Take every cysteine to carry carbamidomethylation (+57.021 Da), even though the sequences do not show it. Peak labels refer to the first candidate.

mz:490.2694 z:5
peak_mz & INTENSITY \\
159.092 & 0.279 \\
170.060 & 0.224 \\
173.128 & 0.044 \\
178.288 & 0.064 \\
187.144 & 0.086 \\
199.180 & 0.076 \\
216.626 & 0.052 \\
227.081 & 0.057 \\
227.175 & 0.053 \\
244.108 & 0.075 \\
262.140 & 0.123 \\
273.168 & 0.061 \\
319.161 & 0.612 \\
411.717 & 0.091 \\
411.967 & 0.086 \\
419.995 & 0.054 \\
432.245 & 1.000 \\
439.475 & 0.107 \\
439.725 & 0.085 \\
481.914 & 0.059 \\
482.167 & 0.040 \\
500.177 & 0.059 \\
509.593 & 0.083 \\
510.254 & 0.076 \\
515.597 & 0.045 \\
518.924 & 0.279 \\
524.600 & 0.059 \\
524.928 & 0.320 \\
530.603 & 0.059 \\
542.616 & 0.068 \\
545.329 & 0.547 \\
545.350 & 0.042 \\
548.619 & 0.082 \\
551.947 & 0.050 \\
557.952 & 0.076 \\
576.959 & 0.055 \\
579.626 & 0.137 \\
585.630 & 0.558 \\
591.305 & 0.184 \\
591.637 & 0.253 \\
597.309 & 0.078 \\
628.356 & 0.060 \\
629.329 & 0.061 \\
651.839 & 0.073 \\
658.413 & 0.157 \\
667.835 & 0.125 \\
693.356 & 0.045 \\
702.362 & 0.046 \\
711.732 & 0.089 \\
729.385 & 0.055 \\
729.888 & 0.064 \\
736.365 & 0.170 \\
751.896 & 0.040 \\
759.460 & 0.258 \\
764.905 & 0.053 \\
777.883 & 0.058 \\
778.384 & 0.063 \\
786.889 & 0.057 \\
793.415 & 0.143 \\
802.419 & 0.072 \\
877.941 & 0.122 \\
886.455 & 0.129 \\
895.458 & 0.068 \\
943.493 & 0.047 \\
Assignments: [(262.140, "y2"), (319.161, "y3"), (432.245, "y4"), (216.626, "y4^2"), (545.329, "y5"), (273.168, "y5^2"), (658.413, "y6"), (759.460, "y7"), (711.732, "y19^3"), (244.108, "b2"), (530.603, "b14^3"), (895.458, "b16^2"), (597.309, "b16^3"), (667.835, "b12-NH3^2"), (736.365, "b13-NH3^2"), (786.889, "b14-NH3^2"), (886.455, "b16-H2O^2"), (943.493, "b17-NH3^2"), (199.180, "internal LL-CO"), (227.175, "internal LL"), (159.092, "Imm-W")]
Rank 1: WGASDVHFVRPVHTVTLLLGDK
Match probability: 90%
Calculated monoisotopic mass: 2446.3121 Da
Precursor error: -0.6 ppm
Share of listed intensity explained: 48%
Cleavages seen: 9 of 21
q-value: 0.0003
Precursor neutral mass: 2446.311 Da
Stretches of unproven order: W1-G2, S4-T14, D21-K22

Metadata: The analysed material came from Escherichia coli. Conditions of this sample: run type: fraction series; strain: K12; material: affinity pull-down eluate from cell lysate; genotype: SPA-tagged nusG; treatment: anti-FLAG pull-down, bait NusG; extract: sulfo-SDA crosslinked tryptic peptides, peptide size exclusion fraction; fraction: SEC fraction 07. Enzyme: trypsin. Acquisition was done on Orbitrap Fusion Lumos.